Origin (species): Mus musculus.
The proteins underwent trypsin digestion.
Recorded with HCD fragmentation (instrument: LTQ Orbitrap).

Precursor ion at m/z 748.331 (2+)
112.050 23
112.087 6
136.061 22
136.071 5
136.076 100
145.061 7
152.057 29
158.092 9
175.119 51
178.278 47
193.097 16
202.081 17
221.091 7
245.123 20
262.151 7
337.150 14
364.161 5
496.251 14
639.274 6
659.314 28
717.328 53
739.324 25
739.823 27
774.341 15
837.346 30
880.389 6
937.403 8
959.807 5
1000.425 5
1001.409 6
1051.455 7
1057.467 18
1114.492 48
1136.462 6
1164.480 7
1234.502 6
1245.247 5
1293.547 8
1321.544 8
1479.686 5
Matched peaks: y1 175.119, y2 262.151, y4 496.251, y5 659.314, y6 774.341, b2 145.061, b3 202.081, b9 837.346, b12 1234.502, b13 1321.544, y1-NH3 158.092, y2-NH3 245.123, y9-NH3 1057.467, y10-NH3 1114.492, y11-NH3 2+ 639.274, a13 1293.547, precursor-H2O 2+ 739.324, precursor-NH3 2+ 739.823, int GY-CO 193.097, int GY 221.091, immonium R-NH3 112.087, immonium Y 136.076
Assignment: SGGYGGSRDYYASR [99%]
Modifications: none; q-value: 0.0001; Taxon: Mus musculus; Stretches of unproven order: S1-G2, Y4-R8, Y11-A12